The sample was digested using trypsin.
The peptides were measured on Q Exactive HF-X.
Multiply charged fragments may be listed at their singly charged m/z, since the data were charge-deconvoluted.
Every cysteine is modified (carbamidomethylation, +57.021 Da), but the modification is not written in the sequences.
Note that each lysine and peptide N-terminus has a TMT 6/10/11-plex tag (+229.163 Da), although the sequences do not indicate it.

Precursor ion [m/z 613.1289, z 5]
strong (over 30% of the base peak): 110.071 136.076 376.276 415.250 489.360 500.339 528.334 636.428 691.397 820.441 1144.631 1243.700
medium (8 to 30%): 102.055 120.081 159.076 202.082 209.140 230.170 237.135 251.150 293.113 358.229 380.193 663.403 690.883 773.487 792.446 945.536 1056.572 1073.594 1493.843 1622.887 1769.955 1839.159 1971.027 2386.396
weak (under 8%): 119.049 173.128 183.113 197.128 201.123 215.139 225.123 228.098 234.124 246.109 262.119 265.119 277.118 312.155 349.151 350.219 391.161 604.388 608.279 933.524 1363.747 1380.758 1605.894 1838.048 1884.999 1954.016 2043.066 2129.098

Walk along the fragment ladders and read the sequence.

The neutral mass of the precursor (m/z 613.1289, 5+) is 3060.608 Da.

The y ions, taken from the C-terminus, build up from water plus a proton (19.018):
y1 376.276: +357.258 = K(+229.16)
y2 489.360: +113.084 = L/I
y3 636.428: +147.068 = F
y4 773.487: +137.059 = H
y6 945.536: +172.049 = a mass that would fit D + G
y7 1073.594: +128.058 = Q
y8 1144.631: +71.037 = A
y9 1243.700: +99.069 = V
y10 1380.758: +137.058 = H
y11 1493.843: +113.085 = L/I
y12 1622.887: +129.044 = E
y13 1769.955: +147.068 = F
y15 1971.027: +201.072 = a mass that would fit N + S
y17 2129.098: +158.071 = a mass that would fit A + S, or G + T
Gap from the last y ion to MH+: 932.52 = unidentified residues

b ions read from the N-terminal end; the starting point is a proton (1.007):
b1 358.229: +357.222 = Q with the terminal +229.16
b2 415.250: +57.021 = G
b3 528.334: +113.084 = L/I
b4 691.397: +163.063 = Y
b5 820.441: +129.044 = E
b6 933.524: +113.083 = L/I

What the steps support is QGLYEL{158.071}{201.072}FELHVAQ{172.049}HFLK; they leave the rest open. Leu and Ile weigh the same, so both are written L.

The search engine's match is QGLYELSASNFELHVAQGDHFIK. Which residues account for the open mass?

The gap of 158.071 is SA, calculated 158.069.
The gap of 201.072 is SN, calculated 201.075.
The gap of 172.049 is GD, calculated 172.048.
The whole peptide comes to 3060.607 Da, against 3060.608 measured.

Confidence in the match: 99%
Matched peaks: 376.28 = y1; 489.36 = y2; 636.43 = y3; 773.49 = y4; 945.54 = y6; 1073.59 = y7; 1144.63 = y8; 1243.70 = y9; 1380.76 = y10; 690.88 = y10 2+; 1493.84 = y11; 1622.89 = y12; 1769.96 = y13; 1971.03 = y15; 2129.10 = y17; 358.23 = b1; 415.25 = b2; 528.33 = b3; 691.40 = b4; 820.44 = b5; 933.52 = b6; 1056.57 = y7-NH3; 1954.02 = y15-NH3; 500.34 = a3; 663.40 = a4; 792.45 = a5; 159.08 = internal-SA; 173.13 = internal-LS-CO; 183.11 = internal-LS-H2O; 201.12 = internal-LS; 202.08 = internal-SN; 209.14 = internal-HV-CO; 228.10 = internal-SAS-H2O; 234.12 = internal-NF-CO; 237.14 = internal-HV; 246.11 = internal-SAS; 251.15 = internal-LH; 262.12 = internal-NF; 265.12 = internal-YE-CO; 277.12 = internal-FE; 293.11 = internal-YE; 349.15 = internal-SNF; 350.22 = internal-LHV; 380.19 = internal-ELH; 391.16 = internal-NFE; 102.06 = imm E; 110.07 = imm H; 120.08 = imm F; 136.08 = imm Y; 230.17 = whole tag